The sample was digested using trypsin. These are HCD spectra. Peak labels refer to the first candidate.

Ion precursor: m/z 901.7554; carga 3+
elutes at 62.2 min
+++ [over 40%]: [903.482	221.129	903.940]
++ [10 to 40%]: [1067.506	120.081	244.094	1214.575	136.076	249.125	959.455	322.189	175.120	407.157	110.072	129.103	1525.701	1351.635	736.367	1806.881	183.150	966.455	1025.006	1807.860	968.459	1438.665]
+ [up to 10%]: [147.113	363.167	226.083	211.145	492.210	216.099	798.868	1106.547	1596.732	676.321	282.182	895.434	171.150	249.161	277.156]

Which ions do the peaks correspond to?
110.072 imm. H, 120.081 imm. F, 136.076 imm. Y, 175.120 y1, 183.150 int(PL-CO), 211.145 int(PL), 216.099 int(NE-CO), 221.129 a2, 226.083 int(NE-H2O), 244.094 int(NE), 249.125 b2, 249.161 int(YL-CO), 277.156 int(YL), 282.182 int(PLA), 322.189 y2, 363.167 b3, 407.157 int(NEY), 492.210 b4, 676.321 y11++, 736.367 y6, 798.868 y14++, 895.434 y16-NH3++, 903.940 y16++, 959.455 y17-H2O++, 966.455 y8, 968.459 y17++, 1025.006 y18++, 1067.506 y9, 1214.575 y10, 1351.635 y11, 1438.665 y12, 1525.701 y13, 1596.732 y14, 1806.881 y16

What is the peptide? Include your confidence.
1. TFNEYLEPLASSHFTTEGEVEFR, 99%

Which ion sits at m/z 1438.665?
The signal at m/z 1438.665 corresponds to y12, namely the last 12 residues (SHFTTEGEVEFR), charge 1+.

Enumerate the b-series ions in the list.
b2, b3 and b4.